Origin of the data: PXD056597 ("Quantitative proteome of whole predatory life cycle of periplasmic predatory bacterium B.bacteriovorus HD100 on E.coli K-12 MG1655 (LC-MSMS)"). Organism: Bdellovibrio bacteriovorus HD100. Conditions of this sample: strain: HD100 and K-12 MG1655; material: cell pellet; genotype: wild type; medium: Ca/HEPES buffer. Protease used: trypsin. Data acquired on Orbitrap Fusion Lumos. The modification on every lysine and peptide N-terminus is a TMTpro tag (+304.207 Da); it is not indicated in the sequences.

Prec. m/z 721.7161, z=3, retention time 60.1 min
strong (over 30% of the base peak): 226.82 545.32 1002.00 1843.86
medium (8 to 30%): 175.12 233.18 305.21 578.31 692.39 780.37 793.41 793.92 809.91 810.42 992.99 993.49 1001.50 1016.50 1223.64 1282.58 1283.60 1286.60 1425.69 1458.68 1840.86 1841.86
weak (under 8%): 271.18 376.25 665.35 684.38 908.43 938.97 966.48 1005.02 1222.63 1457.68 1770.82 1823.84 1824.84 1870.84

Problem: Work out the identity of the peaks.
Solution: 175.12 y1 +R | 545.32 y4 +WAL | 692.39 y8(2+) | 793.41 y10(2+) +SD | 376.25 b1 +A | 578.31 b3 +SD | 665.35 b4 +S | 780.37 b5 +D | 908.43 b6 +Q | 809.91 b9(2+) +YKD | 271.18 y2-17 | 305.21 intact tag | 793.92 y10(2+) M+1 | 810.42 b9(2+) M+1

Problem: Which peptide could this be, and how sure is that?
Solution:
1) ASDSDQYKDWALR [high, 99%]

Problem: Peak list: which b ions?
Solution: b1, b3, b4, b5, b6 and b9.

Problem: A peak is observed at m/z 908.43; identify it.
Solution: mz=908.43; ion=b6; description=the first 6 residues (ASDSDQ), charge 1+